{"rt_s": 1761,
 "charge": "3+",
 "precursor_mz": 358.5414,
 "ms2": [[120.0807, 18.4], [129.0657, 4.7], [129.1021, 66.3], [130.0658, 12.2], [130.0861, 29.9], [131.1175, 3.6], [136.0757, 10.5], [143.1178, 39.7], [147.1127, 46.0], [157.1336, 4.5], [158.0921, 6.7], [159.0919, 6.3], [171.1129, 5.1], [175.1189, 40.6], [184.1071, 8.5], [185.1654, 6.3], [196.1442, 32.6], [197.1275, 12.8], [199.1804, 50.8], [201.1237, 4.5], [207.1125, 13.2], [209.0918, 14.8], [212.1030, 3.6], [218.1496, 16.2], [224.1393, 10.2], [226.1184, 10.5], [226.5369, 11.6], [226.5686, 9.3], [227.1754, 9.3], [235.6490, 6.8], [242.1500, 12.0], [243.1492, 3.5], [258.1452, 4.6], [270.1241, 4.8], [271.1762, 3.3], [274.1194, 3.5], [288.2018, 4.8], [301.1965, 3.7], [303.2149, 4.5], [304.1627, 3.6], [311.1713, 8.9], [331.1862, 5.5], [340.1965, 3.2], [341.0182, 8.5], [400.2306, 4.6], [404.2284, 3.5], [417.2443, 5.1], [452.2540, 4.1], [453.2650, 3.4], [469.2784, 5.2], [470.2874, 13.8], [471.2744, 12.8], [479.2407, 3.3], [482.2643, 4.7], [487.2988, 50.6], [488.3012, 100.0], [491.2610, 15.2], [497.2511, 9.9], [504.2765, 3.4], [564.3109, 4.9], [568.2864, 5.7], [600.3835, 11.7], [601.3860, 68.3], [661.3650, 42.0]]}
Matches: {"GLNKPFIER": "99%"}
Chemical formula: C49H80N14O13
Share of listed intensity explained: 18%
Backbone bonds with an ion: 6 of 8
From protein: ABC-type dipeptide/oligopeptide/nickel transport system, permease component (Ferpe_0613, H9UB50)
Position in protein: 61-69
Protein's organism: Fervidobacterium pennivorans
Peptide ends: one end was not made by the enzyme
Peak identities:
F immonium 120.08
a2 143.12
y1-NH3 158.09
b2 171.11
y1 175.12
y2 304.16
y5^2 331.19
y3 417.24
y7^2 452.25
y4 564.31
y5 661.37

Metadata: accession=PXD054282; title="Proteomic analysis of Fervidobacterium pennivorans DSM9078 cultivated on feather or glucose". Species of origin: Fervidobacterium pennivorans DSM 9078. Experimental condition: strain: DSM 9078; genome: CP003260. Proteolysis was carried out with trypsin. Measurements were performed with Orbitrap Exploris 480 as the instrument.